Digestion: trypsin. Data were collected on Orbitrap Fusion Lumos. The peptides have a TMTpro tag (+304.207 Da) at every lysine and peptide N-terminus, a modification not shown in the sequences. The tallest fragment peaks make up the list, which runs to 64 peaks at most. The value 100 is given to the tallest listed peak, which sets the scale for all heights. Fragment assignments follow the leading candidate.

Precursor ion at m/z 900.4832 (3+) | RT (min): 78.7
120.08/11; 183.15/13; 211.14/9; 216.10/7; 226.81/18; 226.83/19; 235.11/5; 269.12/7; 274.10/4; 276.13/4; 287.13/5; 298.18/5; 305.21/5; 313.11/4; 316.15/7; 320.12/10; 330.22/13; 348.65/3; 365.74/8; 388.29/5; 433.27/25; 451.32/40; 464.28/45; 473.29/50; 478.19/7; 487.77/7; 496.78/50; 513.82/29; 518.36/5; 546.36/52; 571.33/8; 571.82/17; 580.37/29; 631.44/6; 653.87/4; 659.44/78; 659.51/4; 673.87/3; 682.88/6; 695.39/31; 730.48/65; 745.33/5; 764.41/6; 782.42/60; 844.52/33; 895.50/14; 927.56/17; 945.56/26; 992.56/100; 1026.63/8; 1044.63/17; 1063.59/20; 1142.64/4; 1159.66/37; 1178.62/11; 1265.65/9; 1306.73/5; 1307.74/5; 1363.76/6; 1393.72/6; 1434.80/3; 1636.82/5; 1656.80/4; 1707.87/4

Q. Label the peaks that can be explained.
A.
imm(F)	120.08
internal PL-CO	183.15
internal PL	211.14
internal NT	216.10
internal ANT-H2O	269.12
internal ASD	274.10
internal FGA	276.13
internal ANT	287.13
internal PLS	298.18
tag ion	305.21
internal TVD	316.15
internal DFG	320.12
b1	433.27
y1	451.32
y6-H2O(2+)	487.77
y6(2+)	496.78
a2	518.36
b2	546.36
y2	580.37
a3	631.44
b3	659.44
y3	695.39
b4	730.48
y4-H2O	764.41
y4	782.42
b5	844.52
y5	895.50
b6-H2O	927.56
b6	945.56
y6	992.56
b7-H2O	1026.63
b7	1044.63
y7	1063.59
b8-NH3	1142.64
b8	1159.66
y8	1178.62
y9	1265.65
b9	1306.73
b9 iso1	1307.74
y11	1393.72

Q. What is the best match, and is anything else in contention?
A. QIIANTVDFGASDAPLSDEK
Estimated probability: 99%